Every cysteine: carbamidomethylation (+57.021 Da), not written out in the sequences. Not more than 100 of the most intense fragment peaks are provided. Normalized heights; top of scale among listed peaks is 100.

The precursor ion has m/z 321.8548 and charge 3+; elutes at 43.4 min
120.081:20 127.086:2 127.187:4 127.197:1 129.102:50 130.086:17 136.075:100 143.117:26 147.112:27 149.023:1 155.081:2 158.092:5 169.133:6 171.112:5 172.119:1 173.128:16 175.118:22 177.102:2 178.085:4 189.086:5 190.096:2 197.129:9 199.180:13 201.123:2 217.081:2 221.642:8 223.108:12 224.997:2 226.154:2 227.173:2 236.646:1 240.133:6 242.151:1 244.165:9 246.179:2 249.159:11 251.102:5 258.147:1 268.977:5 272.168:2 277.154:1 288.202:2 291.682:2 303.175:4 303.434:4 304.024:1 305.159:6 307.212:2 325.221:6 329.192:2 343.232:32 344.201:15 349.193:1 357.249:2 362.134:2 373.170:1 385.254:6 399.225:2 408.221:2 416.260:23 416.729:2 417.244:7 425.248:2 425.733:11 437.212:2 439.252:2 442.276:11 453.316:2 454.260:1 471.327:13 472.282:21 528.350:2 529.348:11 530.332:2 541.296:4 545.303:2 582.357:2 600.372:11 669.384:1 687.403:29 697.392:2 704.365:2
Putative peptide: IYSEKPVK, near certain, 99%
PTMs: none; Elemental formula: C45H74N10O13; Monoisotopic mass: 962.5437 Da; Precursor error: -1.2 ppm; Share of listed intensity explained: 56%; Protein match: Calpain-9 (Capn9, A0A2B4RM86); Taxon: Stylophora pistillata; Neutral mass: 962.543 Da
Matched peaks:
129.10	y1-H2O
130.09	y1-NH3
136.08	Y immonium
147.11	y1
169.13	internal-PV-CO
172.12	y3++
189.09	internal-SE-CO
197.13	internal-PV
217.08	internal-SE
223.11	internal-YS-CO
226.15	internal-KP
246.18	y2
249.16	a2
251.10	internal-YS
277.15	b2
291.68	y5-H2O++
325.22	y3-H2O
343.23	y3
344.20	y6++
416.73	y7-H2O++
425.73	y7++
453.32	y4-H2O
471.33	y4
582.36	y5-H2O
600.37	y5
669.38	y6-H2O
687.40	y6

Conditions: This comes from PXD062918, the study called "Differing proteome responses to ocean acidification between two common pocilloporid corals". Taxonomy: Stylophora pistillata. Sample conditions: material: whole body tissue; treatment: seawater pCO2 ~480 ppm (control); time: 62 days; medium: seawater at 28 C; method: Q Exactive HF, label-free. Digestion was done with trypsin. The peptide ions were fragmented by HCD.